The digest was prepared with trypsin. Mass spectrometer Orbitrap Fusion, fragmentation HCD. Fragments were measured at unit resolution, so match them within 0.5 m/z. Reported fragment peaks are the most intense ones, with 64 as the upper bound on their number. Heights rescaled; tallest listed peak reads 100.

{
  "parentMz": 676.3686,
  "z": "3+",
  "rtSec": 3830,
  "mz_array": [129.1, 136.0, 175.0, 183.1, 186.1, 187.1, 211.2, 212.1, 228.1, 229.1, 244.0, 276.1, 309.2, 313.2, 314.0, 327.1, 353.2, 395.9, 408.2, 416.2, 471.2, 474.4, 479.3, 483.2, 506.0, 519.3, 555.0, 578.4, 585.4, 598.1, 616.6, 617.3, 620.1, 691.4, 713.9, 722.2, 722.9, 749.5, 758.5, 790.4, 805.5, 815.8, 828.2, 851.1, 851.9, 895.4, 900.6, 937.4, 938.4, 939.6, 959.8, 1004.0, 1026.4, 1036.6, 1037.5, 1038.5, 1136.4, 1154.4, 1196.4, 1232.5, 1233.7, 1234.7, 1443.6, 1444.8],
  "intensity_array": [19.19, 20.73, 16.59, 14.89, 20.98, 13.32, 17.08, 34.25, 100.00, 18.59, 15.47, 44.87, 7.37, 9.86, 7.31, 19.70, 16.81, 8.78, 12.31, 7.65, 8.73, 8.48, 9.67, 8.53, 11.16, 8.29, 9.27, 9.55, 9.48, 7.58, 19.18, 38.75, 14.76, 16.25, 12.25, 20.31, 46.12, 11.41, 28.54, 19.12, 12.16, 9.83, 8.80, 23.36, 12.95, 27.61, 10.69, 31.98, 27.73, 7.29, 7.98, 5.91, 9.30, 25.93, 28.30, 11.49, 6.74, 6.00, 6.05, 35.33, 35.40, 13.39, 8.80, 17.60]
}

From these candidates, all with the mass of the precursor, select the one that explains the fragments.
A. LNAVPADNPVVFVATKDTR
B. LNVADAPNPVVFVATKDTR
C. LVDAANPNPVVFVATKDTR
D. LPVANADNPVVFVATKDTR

Selected: B, LNVADAPNPVVFVATKDTR. Totals of matched b and y ions: 14 for A, 18 for B, 13 for C and 12 for D.

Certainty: 99%
Annotated peaks: 175.0: y1 +R; 276.1: y2 +T; 519.3: y4 +KD; 620.1: y5 +T; 691.4: y6 +A; 790.4: y7 +V; 395.9: y7^2; 937.4: y8 +F; 1036.6: y9 +V; 1232.5: y11 +PV; 617.3: y11^2; 1443.6: y13 +PN; 722.9: y13^2; 815.8: y15^2 +DA; 851.1: y16^2 +A; 900.6: y17^2 +V; 228.1: b2 +LN; 327.1: b3 +V; 309.2: b3-H2O